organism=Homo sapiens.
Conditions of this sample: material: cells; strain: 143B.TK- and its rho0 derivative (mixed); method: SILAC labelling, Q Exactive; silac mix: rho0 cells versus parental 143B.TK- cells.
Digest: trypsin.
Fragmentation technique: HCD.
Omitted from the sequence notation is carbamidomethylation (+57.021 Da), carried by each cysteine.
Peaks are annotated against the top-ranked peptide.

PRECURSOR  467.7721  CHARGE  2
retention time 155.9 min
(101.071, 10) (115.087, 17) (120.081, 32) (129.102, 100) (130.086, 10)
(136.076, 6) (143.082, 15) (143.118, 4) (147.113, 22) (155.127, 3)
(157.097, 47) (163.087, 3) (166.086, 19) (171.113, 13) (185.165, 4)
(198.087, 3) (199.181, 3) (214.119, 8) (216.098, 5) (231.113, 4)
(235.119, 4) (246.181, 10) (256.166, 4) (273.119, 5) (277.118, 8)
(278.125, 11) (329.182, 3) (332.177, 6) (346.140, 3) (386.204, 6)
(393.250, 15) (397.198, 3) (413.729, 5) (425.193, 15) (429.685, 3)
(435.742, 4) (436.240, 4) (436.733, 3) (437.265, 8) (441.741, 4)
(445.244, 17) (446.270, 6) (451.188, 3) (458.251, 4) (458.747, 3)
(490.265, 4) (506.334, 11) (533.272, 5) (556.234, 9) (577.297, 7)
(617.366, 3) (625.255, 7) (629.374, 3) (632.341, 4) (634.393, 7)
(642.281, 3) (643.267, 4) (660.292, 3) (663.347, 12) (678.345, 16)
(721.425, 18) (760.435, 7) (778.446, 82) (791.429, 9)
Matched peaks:
a1: 129.102
y7: 778.446
b1: 157.097
imm. F: 120.081
y1: 147.113
y6: 721.425
y3: 393.250
y4: 506.334
y1-NH3: 130.086
y2: 246.181
imm. Q: 101.071
b2: 214.119
y7-H2O: 760.435
y5: 634.393
int(GSQI): 386.204
int(GSQ): 273.119
int(SQ): 216.098
int(SQI): 329.182
int(SQ-H2O): 198.087
y5-NH3: 617.366
Top candidate: (carb)-LGSQIFVK
Assignment confidence: 99%
Modified residues: carbamylation on the N-terminus | Elemental formula: C43H71N11O12 | Calculated monoisotopic mass: 933.5284 Da | Precursor mass error: +1.4 ppm | Explained intensity: 58% | From protein: Tight junction protein 2 (TJP2, Q9UDY2) | Species: Homo sapiens | Order not shown by the fragments: none